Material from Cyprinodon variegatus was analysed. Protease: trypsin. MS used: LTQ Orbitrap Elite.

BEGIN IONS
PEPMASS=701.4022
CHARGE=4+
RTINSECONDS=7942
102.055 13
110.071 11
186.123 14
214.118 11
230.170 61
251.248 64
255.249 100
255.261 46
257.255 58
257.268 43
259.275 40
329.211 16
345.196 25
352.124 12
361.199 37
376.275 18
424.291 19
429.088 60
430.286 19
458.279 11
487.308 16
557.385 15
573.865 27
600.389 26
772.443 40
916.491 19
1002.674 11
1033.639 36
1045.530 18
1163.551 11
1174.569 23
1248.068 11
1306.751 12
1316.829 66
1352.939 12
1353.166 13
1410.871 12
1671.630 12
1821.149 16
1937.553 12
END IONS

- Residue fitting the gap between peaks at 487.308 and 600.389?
  The peaks are 113.081 apart, matching leucine or isoleucine (L/I) with residue mass 113.084.

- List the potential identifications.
  [+229.1629]-SLGLGDSGEEVNVGILADGGK[+229.1629]K[+229.1629] (confident)

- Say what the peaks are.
  imm E at 102.055, intact tag at 230.170, y1 at 376.275, y4^2 at 424.291, b2 at 430.286, b3 at 487.308, y7^2 at 573.865, b4 at 600.389, b6 at 772.443, b8 at 916.491, y6 at 1033.639, b9 at 1045.530, b10 at 1174.569, y9 at 1316.829